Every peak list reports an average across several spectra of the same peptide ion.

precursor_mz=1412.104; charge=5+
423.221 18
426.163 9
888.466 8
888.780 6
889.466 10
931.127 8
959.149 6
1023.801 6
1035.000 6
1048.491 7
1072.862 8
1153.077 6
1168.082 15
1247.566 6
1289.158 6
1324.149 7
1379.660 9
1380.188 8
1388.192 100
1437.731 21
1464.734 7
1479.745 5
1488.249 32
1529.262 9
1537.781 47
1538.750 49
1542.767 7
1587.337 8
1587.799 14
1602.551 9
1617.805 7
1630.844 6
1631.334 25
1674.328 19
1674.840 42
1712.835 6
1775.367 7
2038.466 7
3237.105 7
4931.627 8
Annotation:
ion	m/z
y8	888.466
y11^3	423.221
y25^2	1388.192
y27^2	1488.249
y28^2	1537.781
y29^2	1587.337
y30^2	1630.844
y31^2	1674.328
b3	426.163
b9	1048.491
b23^2	1247.566
b27^2	1437.731
y25-NH3^2	1379.660
y27-NH3^2	1479.745
y28-NH3^2	1529.262
y46-NH3	4931.627
y31^2+i	1674.840
First choice: DYFPEPVTVSWN[Deamidated]SGALTSGVHTFPAVLQSSGLYSLSSVVTVPSSSLGTQTYIC[Carbamidomethyl]NVNHKPSNTKVDK
Certainty: 40%
Close rivals: DYFPEPVTVSWNSGALTSGVHTFPAVLQ[Deamidated]SSGLYSLSSVVTVPSSSLGTQTYIC[Carbamidomethyl]NVNHKPSNTKVDK (20%)

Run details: The peptide ions were fragmented by HCD.